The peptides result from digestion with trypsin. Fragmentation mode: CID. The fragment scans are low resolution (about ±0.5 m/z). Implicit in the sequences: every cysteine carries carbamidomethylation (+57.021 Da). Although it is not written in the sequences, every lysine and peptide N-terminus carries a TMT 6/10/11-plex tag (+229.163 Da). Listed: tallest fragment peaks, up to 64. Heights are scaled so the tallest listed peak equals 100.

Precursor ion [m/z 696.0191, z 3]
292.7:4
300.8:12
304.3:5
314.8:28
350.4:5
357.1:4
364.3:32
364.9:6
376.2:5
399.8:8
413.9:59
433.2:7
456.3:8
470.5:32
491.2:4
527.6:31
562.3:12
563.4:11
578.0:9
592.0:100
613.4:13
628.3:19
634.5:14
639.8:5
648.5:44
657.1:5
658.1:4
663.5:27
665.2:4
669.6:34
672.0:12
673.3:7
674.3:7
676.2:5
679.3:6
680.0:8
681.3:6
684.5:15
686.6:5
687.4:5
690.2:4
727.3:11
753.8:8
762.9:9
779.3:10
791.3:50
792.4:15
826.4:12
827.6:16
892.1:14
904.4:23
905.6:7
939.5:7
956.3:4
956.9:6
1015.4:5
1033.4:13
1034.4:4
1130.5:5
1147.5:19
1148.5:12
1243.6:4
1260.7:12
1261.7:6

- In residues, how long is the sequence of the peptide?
  The peptide is 15 residues long.

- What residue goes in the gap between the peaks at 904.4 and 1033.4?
  Measured gap 129.0 versus residue mass 129.0: a match to glutamate (E).

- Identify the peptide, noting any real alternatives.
  CTHVVINEITQEEER (0.99)

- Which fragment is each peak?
  y2 at 304.3, b3(2+) at 314.8, b4(2+) at 364.3, b5(2+) at 413.9, y3 at 433.2, b6(2+) at 470.5, b2 at 491.2, b7(2+) at 527.6, y4 at 562.3, b8(2+) at 592.0, b3 at 628.3, b9(2+) at 648.5, y5-NH3 at 673.3, b4 at 727.3, b11-H2O(2+) at 753.8, b11(2+) at 762.9, y6 at 791.3, y6 isotope at 792.4, b5 at 826.4, b12(2+) at 827.6, b13(2+) at 892.1, y7 at 904.4, y7 isotope at 905.6, b6 at 939.5, y8-H2O at 1015.4, y8 at 1033.4, y8 isotope at 1034.4, y9-NH3 at 1130.5, y9 at 1147.5, y9 isotope at 1148.5, y10-NH3 at 1243.6, y10 at 1260.7, y10 isotope at 1261.7

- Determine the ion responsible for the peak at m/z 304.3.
  The signal at m/z 304.3 corresponds to y2, namely the last 2 residues (ER), charge 1+.

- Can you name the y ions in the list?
  y2, y3, y4, y6, y7, y8, y9 and y10.

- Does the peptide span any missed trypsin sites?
  None.

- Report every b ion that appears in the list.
  b2, b3, b4, b5, b6, b7, b8, b9, b11, b12 and b13.